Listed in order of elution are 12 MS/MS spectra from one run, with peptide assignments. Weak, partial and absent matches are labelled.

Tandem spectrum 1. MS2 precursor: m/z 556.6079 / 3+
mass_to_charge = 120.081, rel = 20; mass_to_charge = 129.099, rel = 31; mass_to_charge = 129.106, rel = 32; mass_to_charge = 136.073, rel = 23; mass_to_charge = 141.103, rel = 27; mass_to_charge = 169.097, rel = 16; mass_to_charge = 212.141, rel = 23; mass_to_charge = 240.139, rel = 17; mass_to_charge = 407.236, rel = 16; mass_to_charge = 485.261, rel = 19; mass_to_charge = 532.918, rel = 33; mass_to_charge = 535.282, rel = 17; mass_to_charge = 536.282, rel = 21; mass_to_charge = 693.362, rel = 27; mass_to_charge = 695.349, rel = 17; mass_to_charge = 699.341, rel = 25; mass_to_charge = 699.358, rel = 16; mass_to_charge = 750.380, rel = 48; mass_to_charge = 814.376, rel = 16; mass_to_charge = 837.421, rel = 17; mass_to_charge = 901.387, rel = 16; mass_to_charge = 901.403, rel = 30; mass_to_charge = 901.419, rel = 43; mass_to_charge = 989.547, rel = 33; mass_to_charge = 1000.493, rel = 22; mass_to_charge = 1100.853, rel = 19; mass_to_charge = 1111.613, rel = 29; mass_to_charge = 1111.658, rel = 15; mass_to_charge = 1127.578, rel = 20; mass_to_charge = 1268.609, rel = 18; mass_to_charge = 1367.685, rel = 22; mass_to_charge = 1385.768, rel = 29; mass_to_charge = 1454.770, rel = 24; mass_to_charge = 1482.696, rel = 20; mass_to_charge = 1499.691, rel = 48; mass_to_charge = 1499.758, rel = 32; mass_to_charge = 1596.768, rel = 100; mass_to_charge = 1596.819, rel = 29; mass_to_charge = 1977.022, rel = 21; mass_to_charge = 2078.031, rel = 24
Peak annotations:
407.236: y3
536.282: y4
699.341: y5
814.376: y6
901.403: y7
1000.493: y8
693.362: y11^2+
1499.691: y12
750.380: y12^2+
1596.768: y13
169.097: b2
1367.685: y11-H2O
1482.696: y12-NH3
837.421: b8-NH3
141.103: a2
535.282: parent-CH4SO^3+
136.073: immonium Y
Peptide: APNQEKVSDYEM[Oxidation]KL
Estimated confidence: firm, 99%
Close rivals: none

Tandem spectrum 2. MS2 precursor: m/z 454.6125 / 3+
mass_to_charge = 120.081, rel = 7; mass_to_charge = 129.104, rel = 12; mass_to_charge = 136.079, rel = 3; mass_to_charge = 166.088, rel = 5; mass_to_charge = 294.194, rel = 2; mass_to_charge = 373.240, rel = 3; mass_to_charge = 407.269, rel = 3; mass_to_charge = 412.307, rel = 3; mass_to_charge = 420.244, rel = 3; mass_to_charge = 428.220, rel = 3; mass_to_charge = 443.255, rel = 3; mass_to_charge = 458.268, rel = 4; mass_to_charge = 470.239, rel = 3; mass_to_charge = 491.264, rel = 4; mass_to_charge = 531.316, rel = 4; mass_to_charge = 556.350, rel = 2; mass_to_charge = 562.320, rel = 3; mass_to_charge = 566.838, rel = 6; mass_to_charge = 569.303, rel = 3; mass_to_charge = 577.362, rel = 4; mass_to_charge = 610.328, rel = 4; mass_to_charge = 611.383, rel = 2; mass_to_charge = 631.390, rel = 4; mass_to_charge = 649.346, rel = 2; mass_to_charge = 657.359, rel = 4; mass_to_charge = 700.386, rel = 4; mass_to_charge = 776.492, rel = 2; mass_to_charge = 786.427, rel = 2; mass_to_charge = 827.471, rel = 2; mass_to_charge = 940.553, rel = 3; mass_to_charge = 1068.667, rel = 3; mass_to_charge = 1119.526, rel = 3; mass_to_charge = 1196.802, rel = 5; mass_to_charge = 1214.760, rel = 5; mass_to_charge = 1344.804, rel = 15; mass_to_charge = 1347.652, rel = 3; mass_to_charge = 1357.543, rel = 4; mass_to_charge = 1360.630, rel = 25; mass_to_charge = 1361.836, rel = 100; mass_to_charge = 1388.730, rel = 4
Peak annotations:
166.088: y1
294.194: y2
407.269: y3
577.362: y5
776.492: y7
566.838: y10^2+
458.268: b4
657.359: b6
1068.667: b10
569.303: b5-NH3
420.244: b8-NH3^2+
1361.836: parent
120.081: immonium F
Peptide: KTLDQAKAVLKF
Estimated confidence: firm, 99%
Close rivals: none

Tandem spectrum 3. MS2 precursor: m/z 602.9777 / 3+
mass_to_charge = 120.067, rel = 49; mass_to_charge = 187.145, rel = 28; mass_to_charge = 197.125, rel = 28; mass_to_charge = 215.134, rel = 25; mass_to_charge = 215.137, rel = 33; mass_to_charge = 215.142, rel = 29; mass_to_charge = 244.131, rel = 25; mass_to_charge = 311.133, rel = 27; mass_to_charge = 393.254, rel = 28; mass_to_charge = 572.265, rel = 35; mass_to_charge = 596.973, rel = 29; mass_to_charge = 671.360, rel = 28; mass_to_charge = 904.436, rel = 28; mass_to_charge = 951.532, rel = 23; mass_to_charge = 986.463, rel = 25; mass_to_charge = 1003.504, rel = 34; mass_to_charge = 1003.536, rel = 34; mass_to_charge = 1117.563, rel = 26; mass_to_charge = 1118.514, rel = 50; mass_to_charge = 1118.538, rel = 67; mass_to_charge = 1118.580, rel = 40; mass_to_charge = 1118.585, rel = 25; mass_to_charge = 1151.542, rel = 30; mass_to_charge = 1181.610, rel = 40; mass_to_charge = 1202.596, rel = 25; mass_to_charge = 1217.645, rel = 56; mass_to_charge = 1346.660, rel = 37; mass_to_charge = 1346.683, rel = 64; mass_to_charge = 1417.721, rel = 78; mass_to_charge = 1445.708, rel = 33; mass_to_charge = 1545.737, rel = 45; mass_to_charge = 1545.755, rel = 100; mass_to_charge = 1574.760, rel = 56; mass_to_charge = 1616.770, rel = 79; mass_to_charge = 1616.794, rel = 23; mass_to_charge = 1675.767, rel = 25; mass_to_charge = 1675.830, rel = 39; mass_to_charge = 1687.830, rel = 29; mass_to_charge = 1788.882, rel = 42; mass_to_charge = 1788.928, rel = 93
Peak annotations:
120.067: y1
215.137: b2
671.360: b6
1003.536: b9
1118.538: b10
1217.645: b11
1346.660: b12
1417.721: b13
1545.755: b14
1616.794: b15
1687.830: b16
244.131: y3-H2O
572.265: y6-H2O
1118.514: y11-H2O
1445.708: y14-H2O
1574.760: y15-H2O
1675.767: y16-H2O
197.125: b2-H2O
986.463: b9-NH3
187.145: a2
596.973: parent-H2O^3+
Peptide: LTEAQKGFQDVEAQAAT
Estimated confidence: firm, 99%
Close rivals: none

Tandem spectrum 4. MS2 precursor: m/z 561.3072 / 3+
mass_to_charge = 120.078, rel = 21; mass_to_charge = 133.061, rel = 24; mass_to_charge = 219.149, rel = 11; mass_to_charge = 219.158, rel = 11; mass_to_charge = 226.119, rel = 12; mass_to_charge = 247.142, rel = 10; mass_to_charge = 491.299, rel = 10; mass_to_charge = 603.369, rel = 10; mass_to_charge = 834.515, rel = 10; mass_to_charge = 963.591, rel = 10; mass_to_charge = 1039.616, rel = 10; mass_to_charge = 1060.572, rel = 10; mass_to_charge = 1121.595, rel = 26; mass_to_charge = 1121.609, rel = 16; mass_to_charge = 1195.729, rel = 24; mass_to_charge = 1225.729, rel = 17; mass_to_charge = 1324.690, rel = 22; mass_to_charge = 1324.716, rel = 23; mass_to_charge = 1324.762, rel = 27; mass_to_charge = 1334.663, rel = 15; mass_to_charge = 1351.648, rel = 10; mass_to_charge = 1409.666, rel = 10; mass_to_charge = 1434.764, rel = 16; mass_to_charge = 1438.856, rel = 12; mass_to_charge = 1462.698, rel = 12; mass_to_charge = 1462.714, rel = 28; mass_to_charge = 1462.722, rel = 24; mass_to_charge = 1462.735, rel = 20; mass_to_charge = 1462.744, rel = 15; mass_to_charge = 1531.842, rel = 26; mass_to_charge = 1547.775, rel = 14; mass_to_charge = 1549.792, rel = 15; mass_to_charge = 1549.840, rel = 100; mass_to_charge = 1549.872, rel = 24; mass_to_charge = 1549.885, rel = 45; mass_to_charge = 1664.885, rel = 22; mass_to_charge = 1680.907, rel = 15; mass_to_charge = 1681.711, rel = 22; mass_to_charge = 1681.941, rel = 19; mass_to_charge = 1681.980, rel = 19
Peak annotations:
133.061: y1
247.142: b2
603.369: b5
491.299: b8^2+
1195.729: b10
1324.716: b11
1549.840: b13
963.591: b8-H2O
1531.842: b13-H2O
219.149: a2
120.078: immonium F
Peptide: VFDKLKHLVDEPQN
Estimated confidence: good, 90%
Close rivals: none

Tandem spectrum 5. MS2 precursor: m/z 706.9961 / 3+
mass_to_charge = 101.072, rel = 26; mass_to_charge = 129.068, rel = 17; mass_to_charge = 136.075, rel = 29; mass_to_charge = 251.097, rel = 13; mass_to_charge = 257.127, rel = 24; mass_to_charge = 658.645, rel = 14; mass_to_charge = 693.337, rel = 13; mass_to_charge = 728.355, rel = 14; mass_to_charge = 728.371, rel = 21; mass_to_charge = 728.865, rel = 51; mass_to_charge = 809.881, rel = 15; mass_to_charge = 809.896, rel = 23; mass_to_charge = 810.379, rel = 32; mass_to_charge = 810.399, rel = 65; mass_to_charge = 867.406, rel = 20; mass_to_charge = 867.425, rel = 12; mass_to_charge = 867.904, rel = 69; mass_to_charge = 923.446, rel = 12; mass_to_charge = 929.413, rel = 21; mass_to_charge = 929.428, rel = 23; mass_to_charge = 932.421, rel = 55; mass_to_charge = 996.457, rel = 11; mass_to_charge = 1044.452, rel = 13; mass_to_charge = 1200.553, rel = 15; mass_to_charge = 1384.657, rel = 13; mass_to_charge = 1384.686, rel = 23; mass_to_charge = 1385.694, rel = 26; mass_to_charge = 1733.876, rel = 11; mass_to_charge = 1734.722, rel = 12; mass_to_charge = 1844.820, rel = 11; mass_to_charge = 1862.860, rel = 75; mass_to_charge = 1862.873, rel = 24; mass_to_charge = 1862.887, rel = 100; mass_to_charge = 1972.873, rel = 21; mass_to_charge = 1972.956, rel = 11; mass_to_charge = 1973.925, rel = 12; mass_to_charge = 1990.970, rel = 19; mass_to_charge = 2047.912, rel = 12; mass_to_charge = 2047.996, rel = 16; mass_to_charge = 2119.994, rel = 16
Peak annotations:
929.413: y8
1044.452: y9
1200.553: y10
1384.657: y12
728.355: y13^2+
809.881: y14^2+
867.406: y15^2+
1862.860: y16
1990.970: y17
2047.912: y18
129.068: b2
257.127: b3
929.428: b16^2+
1844.820: y16-H2O
923.446: y16-NH3^2+
1972.873: y17-H2O
1973.925: y17-NH3
101.072: a2
136.075: immonium Y
Peptide: AGQEDYAAIRDNYFRSGEG
Estimated confidence: firm, 99%
Close rivals: none

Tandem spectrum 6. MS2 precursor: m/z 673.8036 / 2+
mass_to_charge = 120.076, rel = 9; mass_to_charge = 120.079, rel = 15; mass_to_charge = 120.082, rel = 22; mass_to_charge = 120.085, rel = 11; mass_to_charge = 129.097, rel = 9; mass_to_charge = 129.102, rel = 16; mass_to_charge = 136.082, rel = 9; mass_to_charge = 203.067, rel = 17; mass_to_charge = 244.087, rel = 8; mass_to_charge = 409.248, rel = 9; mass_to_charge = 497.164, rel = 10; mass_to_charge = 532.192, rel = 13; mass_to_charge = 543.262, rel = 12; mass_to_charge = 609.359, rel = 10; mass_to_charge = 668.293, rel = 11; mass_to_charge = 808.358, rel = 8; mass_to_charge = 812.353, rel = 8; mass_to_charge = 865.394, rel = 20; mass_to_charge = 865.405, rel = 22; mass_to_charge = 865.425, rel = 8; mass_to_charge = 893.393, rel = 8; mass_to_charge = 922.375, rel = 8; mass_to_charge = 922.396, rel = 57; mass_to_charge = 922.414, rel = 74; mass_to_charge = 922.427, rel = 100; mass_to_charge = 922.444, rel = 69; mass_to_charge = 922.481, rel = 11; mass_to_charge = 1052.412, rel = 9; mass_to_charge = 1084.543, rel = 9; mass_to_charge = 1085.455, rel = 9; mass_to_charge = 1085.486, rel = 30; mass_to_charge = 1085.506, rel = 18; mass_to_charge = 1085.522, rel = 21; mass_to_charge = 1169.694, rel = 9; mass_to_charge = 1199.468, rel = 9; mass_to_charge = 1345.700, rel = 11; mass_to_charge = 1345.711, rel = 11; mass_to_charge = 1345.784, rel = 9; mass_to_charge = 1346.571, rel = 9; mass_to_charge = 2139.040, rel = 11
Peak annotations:
808.358: y7
865.394: y8
922.414: y9
1085.486: y10
543.262: y10^2+
129.102: y1-H2O
1052.412: b11-NH3
120.082: immonium F
Peptide: GGFYGGCNEALMK
Estimated confidence: good, 90%
Close rivals: none

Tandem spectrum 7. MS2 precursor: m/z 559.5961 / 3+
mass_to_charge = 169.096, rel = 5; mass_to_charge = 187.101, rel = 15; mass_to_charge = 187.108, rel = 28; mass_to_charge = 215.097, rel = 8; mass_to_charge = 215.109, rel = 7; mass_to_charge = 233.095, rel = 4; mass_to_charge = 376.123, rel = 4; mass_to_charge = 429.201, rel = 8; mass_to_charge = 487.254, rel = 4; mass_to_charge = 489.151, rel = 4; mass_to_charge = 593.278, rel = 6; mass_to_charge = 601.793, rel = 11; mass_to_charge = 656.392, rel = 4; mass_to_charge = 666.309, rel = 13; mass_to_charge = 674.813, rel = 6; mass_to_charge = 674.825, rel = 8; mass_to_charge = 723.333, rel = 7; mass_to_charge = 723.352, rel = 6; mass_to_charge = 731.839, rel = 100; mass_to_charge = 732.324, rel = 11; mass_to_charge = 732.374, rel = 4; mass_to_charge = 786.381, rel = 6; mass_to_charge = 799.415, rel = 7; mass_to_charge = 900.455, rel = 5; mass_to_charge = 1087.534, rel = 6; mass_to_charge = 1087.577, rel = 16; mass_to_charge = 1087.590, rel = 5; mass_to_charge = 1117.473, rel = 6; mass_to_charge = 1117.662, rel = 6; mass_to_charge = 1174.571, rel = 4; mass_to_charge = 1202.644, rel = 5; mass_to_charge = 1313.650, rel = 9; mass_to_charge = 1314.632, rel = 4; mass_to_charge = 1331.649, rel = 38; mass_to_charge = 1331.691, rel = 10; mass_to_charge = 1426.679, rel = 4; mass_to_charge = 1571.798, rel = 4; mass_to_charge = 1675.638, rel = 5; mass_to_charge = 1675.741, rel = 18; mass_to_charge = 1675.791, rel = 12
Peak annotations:
1087.534: y9
601.793: y10^2+
1331.649: y11
666.309: y11^2+
731.839: y12^2+
215.097: b2
593.278: y10-NH3^2+
1313.650: y11-H2O
1314.632: y11-NH3
723.333: y12-NH3^2+
187.108: a2
376.123: MED internal
Peptide: DVMEDAVEDRLDRN
Estimated confidence: good, 90%
Close rivals: none

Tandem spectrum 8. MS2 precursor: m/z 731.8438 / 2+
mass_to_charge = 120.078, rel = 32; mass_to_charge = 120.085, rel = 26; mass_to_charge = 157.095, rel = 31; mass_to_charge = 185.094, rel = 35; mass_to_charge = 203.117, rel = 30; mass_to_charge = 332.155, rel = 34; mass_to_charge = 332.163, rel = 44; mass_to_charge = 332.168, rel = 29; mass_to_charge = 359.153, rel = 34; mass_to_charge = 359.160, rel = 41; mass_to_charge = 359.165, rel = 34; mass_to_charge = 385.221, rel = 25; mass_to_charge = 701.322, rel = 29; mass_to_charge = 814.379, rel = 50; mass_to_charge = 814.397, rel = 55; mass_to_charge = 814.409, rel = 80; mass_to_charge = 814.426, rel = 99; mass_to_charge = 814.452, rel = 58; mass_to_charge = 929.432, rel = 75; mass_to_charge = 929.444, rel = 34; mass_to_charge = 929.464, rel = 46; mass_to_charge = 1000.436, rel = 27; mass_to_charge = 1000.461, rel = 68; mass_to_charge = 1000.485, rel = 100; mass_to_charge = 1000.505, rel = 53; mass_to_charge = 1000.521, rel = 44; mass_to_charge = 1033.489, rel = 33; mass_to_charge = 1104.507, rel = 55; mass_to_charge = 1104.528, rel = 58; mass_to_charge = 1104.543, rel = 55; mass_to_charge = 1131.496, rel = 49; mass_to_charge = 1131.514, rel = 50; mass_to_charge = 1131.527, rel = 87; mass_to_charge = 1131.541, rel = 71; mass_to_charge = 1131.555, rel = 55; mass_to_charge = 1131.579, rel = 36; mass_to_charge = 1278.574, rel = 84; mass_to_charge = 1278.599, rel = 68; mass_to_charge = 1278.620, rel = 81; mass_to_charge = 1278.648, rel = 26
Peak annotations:
359.153: y3
701.322: y6
814.409: y7
929.432: y8
1000.461: y9
1131.514: y10
1278.574: y11
185.094: b2
332.163: b3
1033.489: b9
1104.507: b10
157.095: a2
385.221: DIR internal
120.078: immonium F
Peptide: SPFMADIRDAPQD
Estimated confidence: firm, 99%
Close rivals: none

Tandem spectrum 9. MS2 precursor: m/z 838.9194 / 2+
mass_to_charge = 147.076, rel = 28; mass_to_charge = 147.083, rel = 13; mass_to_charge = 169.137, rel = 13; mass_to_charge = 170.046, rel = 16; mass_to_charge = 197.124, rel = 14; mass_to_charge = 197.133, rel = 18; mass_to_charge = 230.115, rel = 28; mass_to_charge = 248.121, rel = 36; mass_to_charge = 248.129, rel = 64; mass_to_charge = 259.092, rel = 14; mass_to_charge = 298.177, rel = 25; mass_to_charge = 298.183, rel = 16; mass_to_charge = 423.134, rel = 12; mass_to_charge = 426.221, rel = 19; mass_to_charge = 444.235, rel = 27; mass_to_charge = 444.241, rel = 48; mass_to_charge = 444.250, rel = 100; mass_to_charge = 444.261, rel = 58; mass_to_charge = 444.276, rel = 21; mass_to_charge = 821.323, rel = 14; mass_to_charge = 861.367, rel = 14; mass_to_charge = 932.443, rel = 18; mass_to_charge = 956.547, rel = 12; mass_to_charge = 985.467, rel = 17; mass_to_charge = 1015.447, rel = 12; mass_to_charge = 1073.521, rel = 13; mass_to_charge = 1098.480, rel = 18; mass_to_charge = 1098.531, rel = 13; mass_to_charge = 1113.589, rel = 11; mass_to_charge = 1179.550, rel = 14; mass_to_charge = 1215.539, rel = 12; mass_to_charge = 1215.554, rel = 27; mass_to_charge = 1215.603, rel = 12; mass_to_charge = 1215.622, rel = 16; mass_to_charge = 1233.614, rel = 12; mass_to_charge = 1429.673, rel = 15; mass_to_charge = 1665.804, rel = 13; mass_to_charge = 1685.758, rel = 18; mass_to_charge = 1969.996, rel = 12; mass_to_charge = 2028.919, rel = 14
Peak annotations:
147.076: y1
248.121: y2
444.241: y4
861.367: b8
1429.673: b14
230.115: y2-H2O
426.221: y4-H2O
1015.447: b10-H2O
1215.554: b12-H2O
298.177: TVP internal
Peptide: NPFSETNAATTVPVTQ
Estimated confidence: good, 90%
Close rivals: none

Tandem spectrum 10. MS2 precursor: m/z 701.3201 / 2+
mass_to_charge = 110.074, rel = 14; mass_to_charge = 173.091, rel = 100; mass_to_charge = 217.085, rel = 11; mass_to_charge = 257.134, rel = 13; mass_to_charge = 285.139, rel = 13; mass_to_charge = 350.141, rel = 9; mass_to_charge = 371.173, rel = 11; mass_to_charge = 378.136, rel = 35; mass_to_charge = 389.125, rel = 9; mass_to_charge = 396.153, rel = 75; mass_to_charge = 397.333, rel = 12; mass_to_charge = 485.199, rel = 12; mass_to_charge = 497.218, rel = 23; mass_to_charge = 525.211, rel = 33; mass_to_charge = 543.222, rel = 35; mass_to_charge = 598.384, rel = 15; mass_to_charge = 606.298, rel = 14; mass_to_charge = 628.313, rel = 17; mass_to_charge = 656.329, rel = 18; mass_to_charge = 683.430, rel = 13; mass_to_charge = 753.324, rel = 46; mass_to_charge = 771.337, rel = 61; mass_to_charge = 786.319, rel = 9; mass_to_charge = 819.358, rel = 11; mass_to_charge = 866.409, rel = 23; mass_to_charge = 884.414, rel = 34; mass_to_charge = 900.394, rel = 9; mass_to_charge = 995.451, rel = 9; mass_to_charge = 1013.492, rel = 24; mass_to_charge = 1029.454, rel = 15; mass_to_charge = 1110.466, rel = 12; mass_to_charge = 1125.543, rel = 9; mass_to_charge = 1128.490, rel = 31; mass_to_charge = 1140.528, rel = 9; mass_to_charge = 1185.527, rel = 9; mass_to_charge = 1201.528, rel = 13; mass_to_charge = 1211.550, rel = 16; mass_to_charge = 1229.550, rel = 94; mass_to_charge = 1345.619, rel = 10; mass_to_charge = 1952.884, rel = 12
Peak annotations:
173.091: y2
396.153: b3
543.222: b4
656.329: b5
771.337: b6
884.414: b7
1013.492: b8
1128.490: b9
1229.550: b10
1125.543: y10-H2O
378.136: b3-H2O
525.211: b4-H2O
753.324: b6-H2O
866.409: b7-H2O
995.451: b8-H2O
1110.466: b9-H2O
1211.550: b10-H2O
628.313: a5
1201.528: a10
217.085: DT internal
285.139: HF internal
110.074: immonium H
Peptide: EEHFIDIEDTPG
Estimated confidence: firm, 99%
Close rivals: none

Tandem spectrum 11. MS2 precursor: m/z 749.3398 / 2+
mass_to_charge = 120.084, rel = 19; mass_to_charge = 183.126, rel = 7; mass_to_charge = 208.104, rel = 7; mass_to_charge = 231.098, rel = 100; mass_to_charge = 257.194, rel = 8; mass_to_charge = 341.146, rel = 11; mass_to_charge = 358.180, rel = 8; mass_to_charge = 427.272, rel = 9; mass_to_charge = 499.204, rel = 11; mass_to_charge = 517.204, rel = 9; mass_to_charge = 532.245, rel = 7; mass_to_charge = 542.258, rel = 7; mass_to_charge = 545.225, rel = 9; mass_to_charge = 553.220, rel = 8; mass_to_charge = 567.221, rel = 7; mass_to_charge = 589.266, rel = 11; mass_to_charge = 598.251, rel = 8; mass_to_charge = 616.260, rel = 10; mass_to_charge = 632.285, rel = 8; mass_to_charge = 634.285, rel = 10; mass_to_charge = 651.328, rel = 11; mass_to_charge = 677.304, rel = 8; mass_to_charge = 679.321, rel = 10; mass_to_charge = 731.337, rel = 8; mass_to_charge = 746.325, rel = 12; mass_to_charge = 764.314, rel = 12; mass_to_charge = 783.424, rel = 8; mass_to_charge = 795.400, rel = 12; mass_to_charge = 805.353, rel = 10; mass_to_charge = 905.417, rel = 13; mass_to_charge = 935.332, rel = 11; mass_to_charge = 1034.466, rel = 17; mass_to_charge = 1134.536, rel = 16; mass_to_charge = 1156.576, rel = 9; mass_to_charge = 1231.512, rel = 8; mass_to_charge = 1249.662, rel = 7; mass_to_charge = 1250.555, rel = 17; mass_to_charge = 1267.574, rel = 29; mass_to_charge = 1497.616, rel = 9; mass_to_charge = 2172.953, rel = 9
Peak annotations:
231.098: y2
634.285: b6
905.417: b9
1267.574: b12
341.146: y3-H2O
358.180: b3-H2O
616.260: b6-H2O
1034.466: b10-H2O
1250.555: b12-NH3
Peptide: EFVNSGVGDFSQPD
Estimated confidence: tentative, 60%
Close rivals: none

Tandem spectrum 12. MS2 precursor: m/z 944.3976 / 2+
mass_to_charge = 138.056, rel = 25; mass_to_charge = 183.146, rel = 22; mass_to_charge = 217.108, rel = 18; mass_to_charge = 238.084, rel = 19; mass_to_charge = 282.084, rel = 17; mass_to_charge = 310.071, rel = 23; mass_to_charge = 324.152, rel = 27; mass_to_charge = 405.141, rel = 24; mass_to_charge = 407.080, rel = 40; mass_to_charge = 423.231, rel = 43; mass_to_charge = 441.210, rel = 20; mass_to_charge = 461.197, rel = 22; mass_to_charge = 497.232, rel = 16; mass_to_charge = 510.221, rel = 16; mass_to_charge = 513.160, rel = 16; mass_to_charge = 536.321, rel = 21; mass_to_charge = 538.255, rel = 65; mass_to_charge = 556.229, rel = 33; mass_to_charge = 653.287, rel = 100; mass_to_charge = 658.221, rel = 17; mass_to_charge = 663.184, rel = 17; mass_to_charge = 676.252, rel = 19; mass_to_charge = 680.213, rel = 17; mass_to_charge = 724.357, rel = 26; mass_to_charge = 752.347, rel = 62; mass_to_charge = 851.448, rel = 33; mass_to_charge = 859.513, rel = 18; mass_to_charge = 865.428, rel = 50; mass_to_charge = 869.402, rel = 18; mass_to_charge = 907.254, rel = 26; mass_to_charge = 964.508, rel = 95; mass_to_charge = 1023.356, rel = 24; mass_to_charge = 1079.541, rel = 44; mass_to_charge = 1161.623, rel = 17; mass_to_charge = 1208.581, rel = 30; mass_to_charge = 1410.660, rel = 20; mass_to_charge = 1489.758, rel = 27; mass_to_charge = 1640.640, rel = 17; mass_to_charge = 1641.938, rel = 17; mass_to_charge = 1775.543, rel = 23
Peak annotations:
324.152: b3
423.231: b4
538.255: b5
653.287: b6
752.347: b7
851.448: b8
724.357: a7
441.210: PEVD internal
556.229: PEVDD internal
Peptide: PPEVDDVVDESDDNDDI
Estimated confidence: fair, 80%
Close rivals: LPPEVDDVVDESDDNDD, speculative, 5%

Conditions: Species of origin: Homo sapiens. Sample conditions: run type: fraction series; strain: IHW09063; material: HLA-homozygous B lymphoblastoid cells; medium: RPMI with 15% fetal bovine serum and sodium pyruvate; extract: HLA-DQ-bound peptides (SPVL3 antibody affinity eluate); fraction: RP-HPLC fraction 20. These are peptides measured without any protease digest. The mass spectrometer was TripleTOF 5600.